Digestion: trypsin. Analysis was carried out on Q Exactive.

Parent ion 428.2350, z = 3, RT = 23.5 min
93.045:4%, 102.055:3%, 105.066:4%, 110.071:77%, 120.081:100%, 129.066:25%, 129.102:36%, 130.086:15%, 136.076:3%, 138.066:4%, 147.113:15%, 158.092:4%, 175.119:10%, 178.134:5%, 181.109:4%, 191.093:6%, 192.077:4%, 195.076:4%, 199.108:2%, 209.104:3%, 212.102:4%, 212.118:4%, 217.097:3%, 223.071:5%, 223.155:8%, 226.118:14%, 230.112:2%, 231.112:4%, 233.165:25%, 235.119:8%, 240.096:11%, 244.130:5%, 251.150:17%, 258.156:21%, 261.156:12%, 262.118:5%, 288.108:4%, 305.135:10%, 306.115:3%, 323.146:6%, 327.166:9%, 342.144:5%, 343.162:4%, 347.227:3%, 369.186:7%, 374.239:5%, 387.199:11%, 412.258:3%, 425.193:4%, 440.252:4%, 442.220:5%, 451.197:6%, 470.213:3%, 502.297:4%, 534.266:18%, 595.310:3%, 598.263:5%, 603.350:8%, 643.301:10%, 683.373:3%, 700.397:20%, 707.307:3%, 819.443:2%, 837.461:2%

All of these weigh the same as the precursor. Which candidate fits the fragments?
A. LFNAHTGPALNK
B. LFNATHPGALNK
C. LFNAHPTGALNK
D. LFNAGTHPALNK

C fits best.

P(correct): 99%
Fragment ions:
110.071 H immonium
120.081 F immonium
129.066 internal GA
129.102 y1-H2O
130.086 y1-NH3
147.113 y1
181.109 internal AH-CO
199.108 internal PT
209.104 internal AH
212.102 internal TGA-H2O
230.112 internal TGA
233.165 a2
235.119 internal HP
244.130 y2-NH3
261.156 b2
262.118 internal FN
323.146 internal NAH
327.166 internal PTGA
374.239 y3
440.252 internal PTGAL
470.213 internal FNAH
502.297 y5
603.350 y6
683.373 y7-NH3
700.397 y7
819.443 y8-H2O
837.461 y8